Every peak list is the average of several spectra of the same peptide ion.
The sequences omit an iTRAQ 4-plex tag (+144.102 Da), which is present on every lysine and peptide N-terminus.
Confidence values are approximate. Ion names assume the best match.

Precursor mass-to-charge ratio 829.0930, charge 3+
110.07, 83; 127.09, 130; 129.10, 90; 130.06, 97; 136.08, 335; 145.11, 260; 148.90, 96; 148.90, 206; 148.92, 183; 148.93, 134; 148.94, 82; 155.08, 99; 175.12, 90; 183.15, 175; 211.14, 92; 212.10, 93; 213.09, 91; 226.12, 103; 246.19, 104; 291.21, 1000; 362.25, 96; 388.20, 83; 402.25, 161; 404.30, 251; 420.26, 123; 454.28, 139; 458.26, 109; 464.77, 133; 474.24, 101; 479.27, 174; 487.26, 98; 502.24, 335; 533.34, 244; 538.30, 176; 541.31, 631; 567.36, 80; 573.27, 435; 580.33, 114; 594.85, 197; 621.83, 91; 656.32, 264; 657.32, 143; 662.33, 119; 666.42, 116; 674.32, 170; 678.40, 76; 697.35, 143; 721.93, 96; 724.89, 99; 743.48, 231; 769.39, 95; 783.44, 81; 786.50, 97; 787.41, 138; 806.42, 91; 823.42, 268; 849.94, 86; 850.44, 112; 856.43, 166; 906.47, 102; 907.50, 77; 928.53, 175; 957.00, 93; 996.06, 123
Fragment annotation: [(136.08, "immonium Y"), (145.11, "tag ion"), (291.21, "y1"), (388.20, "b2"), (454.28, "y2"), (464.77, "y5²⁺"), (474.24, "a3"), (502.24, "b3"), (538.30, "y6²⁺"), (541.31, "y3"), (573.27, "b4"), (594.85, "y7²⁺"), (674.32, "b5"), (724.89, "y9²⁺"), (769.39, "b6-H2O"), (787.41, "b6"), (806.42, "y10²⁺"), (823.42, "precursor-NH3³⁺"), (849.94, "y11²⁺"), (850.44, "y11²⁺ M+1"), (856.43, "b7-H2O"), (906.47, "y12²⁺"), (928.53, "y5"), (957.00, "y13²⁺")]
Best hit: ENNATLSYMELFKDSYK
Confidence in the match: very strong
PTMs: only the fixed ones
Theoretical neutral mass: 2484.2572 Da
Bonds covered: 13 of 16
From protein: Nucleoside transporter 1 (NT1, Q8IDM6)
Protein's organism: Plasmodium falciparum
Order not fixed by the main ion series: E1-N2, M9-E10, K13-D14

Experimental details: Organism of origin: Plasmodium falciparum. Note that fragmentation was by HCD.